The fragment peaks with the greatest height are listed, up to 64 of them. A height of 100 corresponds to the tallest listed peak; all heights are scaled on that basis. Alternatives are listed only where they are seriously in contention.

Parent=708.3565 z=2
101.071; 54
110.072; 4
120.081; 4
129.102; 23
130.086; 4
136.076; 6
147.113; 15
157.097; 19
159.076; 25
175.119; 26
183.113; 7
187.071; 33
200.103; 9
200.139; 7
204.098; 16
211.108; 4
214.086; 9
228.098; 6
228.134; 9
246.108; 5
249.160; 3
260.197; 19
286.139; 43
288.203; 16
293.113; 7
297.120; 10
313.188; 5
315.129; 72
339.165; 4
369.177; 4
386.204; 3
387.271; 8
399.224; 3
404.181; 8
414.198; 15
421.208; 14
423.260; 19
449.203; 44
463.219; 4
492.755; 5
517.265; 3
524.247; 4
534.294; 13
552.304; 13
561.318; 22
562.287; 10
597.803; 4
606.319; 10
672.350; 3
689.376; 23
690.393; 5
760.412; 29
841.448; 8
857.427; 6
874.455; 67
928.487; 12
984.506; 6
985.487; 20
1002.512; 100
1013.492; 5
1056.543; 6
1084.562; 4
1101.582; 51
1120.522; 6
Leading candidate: DAQVQNAQC(+71.04)VLR
Estimated probability: 0.90
Competing matches: none
Chemical formula: C57H98N20O20S
Explained intensity: 60%
Organism: Mus musculus
Neutral mass: 1414.698 Da
Order taken from the database: D1-A2
Peaks accounted for:
| m/z | ion |
|---|---|
| 101.071 | imm. Q |
| 159.076 | a2 |
| 175.119 | y1 |
| 187.071 | b2 |
| 200.103 | int(AQ) |
| 200.139 | int(QV-CO) |
| 228.134 | int(QV) |
| 288.203 | y2 |
| 297.120 | b3-H2O |
| 315.129 | b3 |
| 386.204 | a4 |
| 387.271 | y3 |
| 414.198 | b4 |
| 524.247 | b5-H2O |
| 561.318 | y4 |
| 672.350 | y5-NH3 |
| 689.376 | y5 |
| 760.412 | y6 |
| 857.427 | y7-NH3 |
| 874.455 | y7 |
| 985.487 | y8-NH3 |
| 1002.512 | y8 |
| 1084.562 | y9-NH3 |
| 1101.582 | y9 |

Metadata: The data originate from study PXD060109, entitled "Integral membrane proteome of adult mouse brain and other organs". The biological material was derived from Mus musculus. Protein cleavage by trypsin.